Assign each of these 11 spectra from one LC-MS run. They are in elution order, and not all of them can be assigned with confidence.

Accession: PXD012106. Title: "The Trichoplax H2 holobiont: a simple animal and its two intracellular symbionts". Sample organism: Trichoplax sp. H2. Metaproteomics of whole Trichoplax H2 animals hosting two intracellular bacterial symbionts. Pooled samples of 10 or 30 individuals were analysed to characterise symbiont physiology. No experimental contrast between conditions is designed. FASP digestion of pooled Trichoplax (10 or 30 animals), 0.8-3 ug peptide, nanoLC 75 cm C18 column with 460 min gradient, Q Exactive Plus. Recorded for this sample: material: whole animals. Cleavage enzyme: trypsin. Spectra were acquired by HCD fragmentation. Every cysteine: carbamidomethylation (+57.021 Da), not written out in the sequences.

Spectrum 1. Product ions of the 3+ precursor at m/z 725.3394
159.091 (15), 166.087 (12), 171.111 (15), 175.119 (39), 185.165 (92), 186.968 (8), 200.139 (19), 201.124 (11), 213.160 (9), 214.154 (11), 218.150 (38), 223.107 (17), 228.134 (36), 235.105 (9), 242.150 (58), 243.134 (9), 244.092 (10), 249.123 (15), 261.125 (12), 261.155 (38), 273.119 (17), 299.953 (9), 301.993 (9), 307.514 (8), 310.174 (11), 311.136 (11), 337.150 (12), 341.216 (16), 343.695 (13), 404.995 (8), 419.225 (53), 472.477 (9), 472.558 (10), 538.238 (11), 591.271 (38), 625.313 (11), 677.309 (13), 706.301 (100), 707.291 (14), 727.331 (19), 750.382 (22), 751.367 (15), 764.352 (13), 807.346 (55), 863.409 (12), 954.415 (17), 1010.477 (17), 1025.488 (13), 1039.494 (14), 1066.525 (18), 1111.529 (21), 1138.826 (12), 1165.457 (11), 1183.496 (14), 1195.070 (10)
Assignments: 261.155 is y(3) +GGK | 419.225 is y(5) +GT | 591.271 is y(7) +GD | 706.301 is y(8) +N(deam) | 807.346 is y(9) +T | 954.415 is y(10) +F | 1183.496 is y(13) +GGD | 213.160 is b(2) +VI | 750.382 is b(6) | 1165.457 is y(13)-H2O | 185.165 is a(2) | 273.119 is internal GTGG
Candidate: VIKDFM(ox)IQGGDFTN(deam)GDGTGGK, probability 90%

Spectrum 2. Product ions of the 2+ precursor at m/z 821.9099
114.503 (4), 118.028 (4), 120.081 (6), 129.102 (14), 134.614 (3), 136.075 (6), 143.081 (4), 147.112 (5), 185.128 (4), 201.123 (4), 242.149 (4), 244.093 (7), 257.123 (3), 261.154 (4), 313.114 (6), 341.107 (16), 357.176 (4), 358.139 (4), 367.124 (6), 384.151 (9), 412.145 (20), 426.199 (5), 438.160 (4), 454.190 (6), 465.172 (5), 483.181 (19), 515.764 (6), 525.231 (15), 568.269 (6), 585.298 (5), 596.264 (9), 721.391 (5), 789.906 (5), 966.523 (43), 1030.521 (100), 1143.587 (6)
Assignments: 147.112 is y(1) +K | 261.154 is y(2) +N | 721.391 is y(6) | 1030.521 is y(9) +PPD | 515.764 is y(9)^2 | 143.081 is b(2) +AA | 257.123 is b(3) +N | 129.102 is y(1)-H2O | 966.523 is y(9)-CH4SO | 412.145 is b(5)-NH3 | 483.181 is b(6)-NH3 | 596.264 is b(7)-NH3 | 789.906 is precursor-CH4SO^2 | 185.128 is internal AL | 201.123 is internal LS | 242.149 is internal GAL | 244.093 is internal N(deam)GA | 357.176 is internal N(deam)GAL
Candidate: AANN(deam)GALPPDLSLM(ox)NK, probability 70%

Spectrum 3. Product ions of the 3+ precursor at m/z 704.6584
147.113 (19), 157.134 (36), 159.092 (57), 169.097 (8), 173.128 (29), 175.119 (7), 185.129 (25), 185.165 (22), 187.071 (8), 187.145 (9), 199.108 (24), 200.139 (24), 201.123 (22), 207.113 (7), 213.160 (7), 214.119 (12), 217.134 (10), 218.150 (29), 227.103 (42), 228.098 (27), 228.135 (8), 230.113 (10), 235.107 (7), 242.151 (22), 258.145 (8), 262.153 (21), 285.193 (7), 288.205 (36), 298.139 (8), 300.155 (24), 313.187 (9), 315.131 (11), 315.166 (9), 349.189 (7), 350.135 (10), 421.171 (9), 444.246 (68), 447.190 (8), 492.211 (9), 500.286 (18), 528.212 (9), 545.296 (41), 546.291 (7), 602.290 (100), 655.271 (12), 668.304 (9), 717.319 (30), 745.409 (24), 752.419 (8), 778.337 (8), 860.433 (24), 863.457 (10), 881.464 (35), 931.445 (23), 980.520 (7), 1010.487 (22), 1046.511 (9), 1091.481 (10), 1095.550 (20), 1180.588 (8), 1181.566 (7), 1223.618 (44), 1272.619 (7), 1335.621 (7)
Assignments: 147.113 is y(1) +K | 218.150 is y(2) +A | 444.246 is y(4) +PE | 545.296 is y(5) +T | 745.409 is y(7) +SI | 860.433 is y(8) +D | 1046.511 is y(9) +W | 1272.619 is y(11) +PE | 214.119 is b(3) +AAA | 492.211 is b(5) +YD | 655.271 is b(6) +Y | 200.139 is y(2)-H2O | 201.123 is y(2)-NH3 | 298.139 is internal PEA | 350.135 is internal AYD | 421.171 is internal AAYD | 528.212 is internal PEWD | 159.092 is W immonium
Candidate: AAAYDYPSPEWDSITPEAK selected as M+1, probability 99%

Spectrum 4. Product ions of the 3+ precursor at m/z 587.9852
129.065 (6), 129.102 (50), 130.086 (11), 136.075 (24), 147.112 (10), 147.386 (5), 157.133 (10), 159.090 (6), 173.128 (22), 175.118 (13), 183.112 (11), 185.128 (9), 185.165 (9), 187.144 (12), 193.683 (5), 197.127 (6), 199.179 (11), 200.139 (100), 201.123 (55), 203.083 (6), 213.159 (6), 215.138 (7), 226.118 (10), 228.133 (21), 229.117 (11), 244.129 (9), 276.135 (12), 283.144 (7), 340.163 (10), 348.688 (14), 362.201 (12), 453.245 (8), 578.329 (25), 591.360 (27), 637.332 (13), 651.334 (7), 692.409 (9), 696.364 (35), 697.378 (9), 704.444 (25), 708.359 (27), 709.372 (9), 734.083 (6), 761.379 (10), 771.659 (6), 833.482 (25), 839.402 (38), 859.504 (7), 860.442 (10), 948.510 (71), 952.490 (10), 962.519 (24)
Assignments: 147.112 is y(1) +K | 362.201 is y(3) +NT | 637.332 is y(5) +FQ | 708.359 is y(6) +A | 839.402 is y(7) +M | 952.490 is y(8) +L | 229.117 is b(2) +DI | 696.364 is b(6) | 348.688 is b(6)^2 | 129.102 is y(1)-H2O | 130.086 is y(1)-NH3 | 201.123 is a(2) | 453.245 is internal PQNI
Candidate: DIKPQNILMAFQNTK selected as M+1, probability 99%

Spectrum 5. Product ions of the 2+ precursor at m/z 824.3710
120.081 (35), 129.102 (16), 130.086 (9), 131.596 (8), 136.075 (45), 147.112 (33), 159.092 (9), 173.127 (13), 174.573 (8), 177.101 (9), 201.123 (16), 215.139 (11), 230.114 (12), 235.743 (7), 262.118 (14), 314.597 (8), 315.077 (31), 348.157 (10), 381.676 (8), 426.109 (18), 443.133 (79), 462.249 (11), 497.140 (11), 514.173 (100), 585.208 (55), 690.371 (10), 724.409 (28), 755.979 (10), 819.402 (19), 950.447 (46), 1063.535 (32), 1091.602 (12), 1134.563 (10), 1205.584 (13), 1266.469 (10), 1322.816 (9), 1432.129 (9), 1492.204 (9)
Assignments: 147.112 is y(1) +K | 462.249 is y(4) +DSL | 690.371 is y(6) +LD | 819.402 is y(7) +E | 950.447 is y(8) +M | 1063.535 is y(9) +I | 1134.563 is y(10) +A | 315.077 is b(3) +CGN(-nh3) | 443.133 is b(4) +Q | 514.173 is b(5) +A | 585.208 is b(6) +A | 129.102 is y(1)-H2O | 130.086 is y(1)-NH3 | 426.109 is b(4)-NH3 | 497.140 is b(5)-NH3 | 173.127 is internal SL-CO | 201.123 is internal SL
Candidate: CGN(-nh3)QAAIMELDDSLK, probability 70% / CGNQ(-nh3)AAIMELDDSLK, probability 5%

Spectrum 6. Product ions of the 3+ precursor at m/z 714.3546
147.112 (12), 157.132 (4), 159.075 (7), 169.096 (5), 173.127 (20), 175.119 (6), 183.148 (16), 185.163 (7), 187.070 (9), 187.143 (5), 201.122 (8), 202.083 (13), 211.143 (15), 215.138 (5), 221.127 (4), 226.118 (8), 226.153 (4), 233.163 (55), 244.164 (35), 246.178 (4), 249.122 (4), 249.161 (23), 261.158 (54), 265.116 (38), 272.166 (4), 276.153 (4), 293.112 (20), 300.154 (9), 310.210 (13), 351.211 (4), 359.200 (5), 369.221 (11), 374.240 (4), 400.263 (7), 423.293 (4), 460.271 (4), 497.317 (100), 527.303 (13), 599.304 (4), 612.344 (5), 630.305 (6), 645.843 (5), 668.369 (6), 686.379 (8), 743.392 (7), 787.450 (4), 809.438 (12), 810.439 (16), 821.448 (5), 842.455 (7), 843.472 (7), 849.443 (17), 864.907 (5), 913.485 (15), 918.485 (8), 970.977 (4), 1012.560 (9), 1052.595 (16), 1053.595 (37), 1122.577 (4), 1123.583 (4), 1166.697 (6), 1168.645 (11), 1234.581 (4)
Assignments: 147.112 is y(1) +K | 400.263 is y(3) +PR | 497.317 is y(4) +P | 249.161 is y(4)^2 | 612.344 is y(5) +D | 913.485 is y(8) +GML | 1012.560 is y(9) +V | 1168.645 is y(11) +GV | 293.112 is b(2) +YE | 265.116 is a(2) | 351.211 is internal PPR
Candidate: YESNMTFVGVVGMLDPPRK selected as M+1, probability 60% / YESN(deam)MTFVGVVGMLDPPRK, probability 30%

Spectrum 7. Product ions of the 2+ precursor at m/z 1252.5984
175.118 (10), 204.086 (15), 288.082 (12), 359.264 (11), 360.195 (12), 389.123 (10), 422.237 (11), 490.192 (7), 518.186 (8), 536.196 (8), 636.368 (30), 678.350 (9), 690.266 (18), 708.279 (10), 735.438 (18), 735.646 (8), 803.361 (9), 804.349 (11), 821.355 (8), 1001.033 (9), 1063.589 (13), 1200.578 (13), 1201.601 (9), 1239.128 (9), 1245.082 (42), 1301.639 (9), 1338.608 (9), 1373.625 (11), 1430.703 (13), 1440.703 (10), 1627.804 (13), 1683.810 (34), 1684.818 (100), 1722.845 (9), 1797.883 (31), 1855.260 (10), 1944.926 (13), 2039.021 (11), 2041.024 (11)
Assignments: 359.264 is y(3) +LVK | 636.368 is y(5) +NY | 735.438 is y(6) +V | 1683.810 is y(15) | 708.279 is b(7) | 821.355 is b(8) +L | 690.266 is b(7)-H2O | 288.082 is internal N(deam)GD
Candidate: ATN(deam)GDTFLGGEDFDNTIVNYLVK, probability 55%

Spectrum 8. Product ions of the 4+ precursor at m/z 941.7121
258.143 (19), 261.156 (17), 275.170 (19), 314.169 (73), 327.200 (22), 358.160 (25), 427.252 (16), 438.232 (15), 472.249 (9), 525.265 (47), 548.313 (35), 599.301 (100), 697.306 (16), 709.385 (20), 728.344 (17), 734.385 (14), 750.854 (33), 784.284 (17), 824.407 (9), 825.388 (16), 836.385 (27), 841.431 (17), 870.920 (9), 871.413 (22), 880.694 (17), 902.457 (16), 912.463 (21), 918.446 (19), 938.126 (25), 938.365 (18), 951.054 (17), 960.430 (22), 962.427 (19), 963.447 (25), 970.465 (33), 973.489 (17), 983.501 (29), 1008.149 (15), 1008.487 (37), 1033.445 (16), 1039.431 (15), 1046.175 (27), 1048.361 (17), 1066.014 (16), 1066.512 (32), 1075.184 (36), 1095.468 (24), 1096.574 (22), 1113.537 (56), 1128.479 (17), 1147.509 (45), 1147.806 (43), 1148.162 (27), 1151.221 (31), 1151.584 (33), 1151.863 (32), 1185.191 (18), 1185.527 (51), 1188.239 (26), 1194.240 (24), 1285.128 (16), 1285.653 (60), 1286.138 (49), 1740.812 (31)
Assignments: 275.170 is y(2) +QK | 438.232 is y(3) +Y | 525.265 is y(4) +S | 709.385 is y(6) +AI | 824.407 is y(7) +D | 1740.812 is y(15) | 870.920 is y(15)^2 | 1066.014 is y(19)^2 | 1285.128 is y(23)^2 | 1008.149 is y(27)^3 | 314.169 is b(3) +ALE | 427.252 is b(4) +L | 258.143 is y(2)-NH3 | 1008.487 is y(18)-H2O^2 | 358.160 is internal ELD | 1066.512 is y(19)^2 iso1
Candidate: ALELDSLNN(deam)SHPIEVPVGHPSEVDEIFDAISYQK, probability 40% / ALELDSLN(deam)NSHPIEVPVGHPSEVDEIFDAISYQK, probability 35% / ALELDSLNNSHPIEVPVGHPSEVDEIFDAISYQK selected as M+1, probability 5%

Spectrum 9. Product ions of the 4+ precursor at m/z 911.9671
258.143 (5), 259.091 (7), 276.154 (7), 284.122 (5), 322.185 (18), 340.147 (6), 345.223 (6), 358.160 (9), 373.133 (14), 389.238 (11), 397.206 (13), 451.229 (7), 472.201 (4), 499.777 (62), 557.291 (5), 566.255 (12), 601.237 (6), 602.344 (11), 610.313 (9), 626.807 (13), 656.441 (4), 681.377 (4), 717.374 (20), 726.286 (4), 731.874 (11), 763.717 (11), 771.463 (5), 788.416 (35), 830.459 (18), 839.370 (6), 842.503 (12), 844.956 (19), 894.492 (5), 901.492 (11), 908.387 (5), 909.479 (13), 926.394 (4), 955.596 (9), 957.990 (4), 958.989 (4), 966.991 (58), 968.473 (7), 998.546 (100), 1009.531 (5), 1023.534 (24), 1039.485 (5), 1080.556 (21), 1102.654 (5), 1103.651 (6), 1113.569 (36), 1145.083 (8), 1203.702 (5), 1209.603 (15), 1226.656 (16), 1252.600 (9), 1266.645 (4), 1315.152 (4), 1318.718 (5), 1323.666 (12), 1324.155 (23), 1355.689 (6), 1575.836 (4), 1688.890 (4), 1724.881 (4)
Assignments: 276.154 is y(2) +EK | 389.238 is y(3) +L | 602.344 is y(5) +NV | 717.374 is y(6) +D | 830.459 is y(7) +L | 901.492 is y(8) +A | 998.546 is y(9) +P | 499.777 is y(9)^2 | 1113.569 is y(10) +D | 557.291 is y(10)^2 | 1226.656 is y(11) +L | 1355.689 is y(12) +E | 322.185 is b(3) +AHL | 451.229 is b(4) +E | 566.255 is b(5) +D | 726.286 is b(6) +C | 839.370 is b(7) +L | 926.394 is b(8) +S | 1039.485 is b(9) +L | 1252.600 is b(11) +GR | 626.807 is b(11)^2 | 731.874 is b(13)^2 +PL | 1575.836 is b(14) +L | 788.416 is b(14)^2 | 844.956 is b(15)^2 +I | 909.479 is b(16)^2 +E | 966.991 is b(17)^2 +D | 1023.534 is b(18)^2 +I | 1080.556 is b(19)^2 +N | 1145.083 is b(20)^2 +E | 763.717 is b(20)^3 | 1209.603 is b(21)^2 +E | 1323.666 is b(23)^2 +LD | 258.143 is y(2)-H2O | 908.387 is b(8)-H2O | 957.990 is b(17)-H2O^2 | 1315.152 is b(23)-NH3^2 | 259.091 is internal EE | 284.122 is internal DPA | 340.147 is internal LED-H2O | 358.160 is internal LED | 373.133 is internal NEE | 397.206 is internal LDPA | 472.201 is internal EDIN | 610.313 is internal PALDNV | 681.377 is internal PLLIED
Candidate: AHLEDCLSLGRPLLIEDINEELDPALDNVLEK selected as M+1, probability 99%

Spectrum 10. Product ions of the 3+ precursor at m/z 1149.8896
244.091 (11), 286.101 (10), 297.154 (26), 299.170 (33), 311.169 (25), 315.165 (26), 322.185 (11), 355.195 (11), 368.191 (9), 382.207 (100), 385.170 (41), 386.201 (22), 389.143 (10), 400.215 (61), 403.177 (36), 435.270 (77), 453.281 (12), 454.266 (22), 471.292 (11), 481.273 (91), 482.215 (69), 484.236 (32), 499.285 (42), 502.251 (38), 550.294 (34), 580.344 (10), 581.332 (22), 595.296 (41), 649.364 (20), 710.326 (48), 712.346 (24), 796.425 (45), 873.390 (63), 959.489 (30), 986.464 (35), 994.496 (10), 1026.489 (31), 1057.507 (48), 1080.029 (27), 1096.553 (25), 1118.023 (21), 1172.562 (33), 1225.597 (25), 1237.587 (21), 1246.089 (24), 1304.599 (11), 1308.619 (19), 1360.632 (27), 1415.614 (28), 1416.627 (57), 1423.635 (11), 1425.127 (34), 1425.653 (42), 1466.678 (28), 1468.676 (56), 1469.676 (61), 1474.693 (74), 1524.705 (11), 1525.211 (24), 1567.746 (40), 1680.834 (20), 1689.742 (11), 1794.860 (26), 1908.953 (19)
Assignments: 435.270 is y(3) +FLR | 550.294 is y(4) +D | 649.364 is y(5) +V | 796.425 is y(6) +F | 959.489 is y(7) +Y | 1096.553 is y(8) +H | 1225.597 is y(9) +E | 1468.676 is y(11) +NE | 1567.746 is y(12) +V | 1680.834 is y(13) +L | 1794.860 is y(14) +N | 1172.562 is y(19)^2 | 1246.089 is y(20)^2 +F | 1360.632 is y(22)^2 +ND | 1474.693 is y(24)^2 +VE | 299.170 is b(3) +ALN | 400.215 is b(4) +T | 499.285 is b(5) +V | 1237.587 is y(20)-NH3^2 | 1416.627 is y(23)-NH3^2 | 382.207 is b(4)-H2O | 481.273 is b(5)-H2O | 580.344 is b(6)-H2O | 581.332 is b(6)-NH3 | 471.292 is a(5) | 244.091 is internal EN | 297.154 is internal NTV-H2O | 315.165 is internal NTV | 1469.676 is y(11) iso1
Candidate: ALNTVVENDFGESYLNLVNEEHYFVDFLR selected as M+1, probability 99%

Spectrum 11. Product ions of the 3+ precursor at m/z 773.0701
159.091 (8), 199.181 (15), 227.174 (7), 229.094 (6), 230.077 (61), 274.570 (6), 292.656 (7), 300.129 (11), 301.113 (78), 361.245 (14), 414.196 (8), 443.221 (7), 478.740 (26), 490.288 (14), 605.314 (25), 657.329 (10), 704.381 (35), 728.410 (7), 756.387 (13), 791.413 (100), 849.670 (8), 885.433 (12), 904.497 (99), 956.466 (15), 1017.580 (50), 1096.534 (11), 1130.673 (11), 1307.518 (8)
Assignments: 361.245 is y(3) +TIK | 490.288 is y(4) +E | 605.314 is y(5) +D | 704.381 is y(6) +V | 791.413 is y(7) +S | 904.497 is y(8) +L | 1017.580 is y(9) +I | 1130.673 is y(10) +L | 230.077 is b(2) +N(deam)N | 301.113 is b(3) +A | 414.196 is b(4) +I | 756.387 is b(8) | 885.433 is b(9) +E | 956.466 is b(10) +A | 199.181 is internal LI-CO | 227.174 is internal LI
Candidate: N(deam)NAITAAVEAACLILSVDETIK, probability 65% / NN(deam)AITAAVEAACLILSVDETIK, probability 35%